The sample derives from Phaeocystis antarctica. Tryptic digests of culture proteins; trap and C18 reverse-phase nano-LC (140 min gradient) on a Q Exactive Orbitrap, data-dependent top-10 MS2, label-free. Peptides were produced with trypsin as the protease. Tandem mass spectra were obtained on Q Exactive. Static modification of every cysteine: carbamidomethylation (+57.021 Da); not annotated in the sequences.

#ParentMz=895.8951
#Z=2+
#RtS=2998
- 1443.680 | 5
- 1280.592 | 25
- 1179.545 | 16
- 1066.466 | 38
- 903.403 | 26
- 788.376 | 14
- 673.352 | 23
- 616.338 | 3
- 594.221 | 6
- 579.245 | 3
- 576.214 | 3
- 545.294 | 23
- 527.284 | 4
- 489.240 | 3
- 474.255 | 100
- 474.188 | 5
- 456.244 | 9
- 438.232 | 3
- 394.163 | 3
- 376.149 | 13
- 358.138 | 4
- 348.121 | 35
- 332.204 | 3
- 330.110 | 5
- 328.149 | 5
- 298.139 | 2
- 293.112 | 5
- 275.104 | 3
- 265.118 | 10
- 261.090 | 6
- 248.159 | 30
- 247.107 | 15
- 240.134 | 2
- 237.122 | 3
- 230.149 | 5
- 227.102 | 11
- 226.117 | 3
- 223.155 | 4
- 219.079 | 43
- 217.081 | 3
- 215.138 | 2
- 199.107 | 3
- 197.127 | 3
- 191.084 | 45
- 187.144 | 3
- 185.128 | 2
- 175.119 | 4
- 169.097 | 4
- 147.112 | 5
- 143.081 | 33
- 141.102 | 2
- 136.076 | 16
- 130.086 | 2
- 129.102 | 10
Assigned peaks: 129.102 y1-H2O, 130.086 y1-NH3, 136.076 Imm-Y, 141.102 internal AP-CO, 143.081 internal AA, 147.112 y1, 169.097 internal AP, 187.144 internal TL-CO, 191.084 a2, 197.127 internal TL-H2O, 199.107 internal PE-CO, 215.138 internal TL, 219.079 b2, 227.102 internal PE, 230.149 y2-H2O, 237.122 internal YT-CO, 240.134 internal AAP, 247.107 internal YT-H2O, 248.159 y2, 261.090 internal ME, 265.118 internal YT, 275.104 internal EY-H2O, 293.112 internal EY, 298.139 internal APE, 328.149 internal PET, 330.110 b3-H2O, 348.121 b3, 376.149 internal EYT-H2O, 394.163 internal EYT, 456.244 y4-H2O, 474.255 y4, 527.284 y5-H2O, 545.294 y5, 594.221 b5-H2O, 673.352 y7, 788.376 y8, 903.403 y9, 1066.466 y10, 1179.545 y11, 1280.592 y12
Peptide: SMEYTLYDDGAAPETK [0.99]
Chemical formula: C77H115N17O30S
Theoretical neutral mass: 1789.7716 Da
Precursor error: +2.2 ppm
Explained intensity: 93%
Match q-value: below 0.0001
Measured neutral mass: 1789.776 Da
Order taken from the database: S1-M2, G10-A11, P13-E14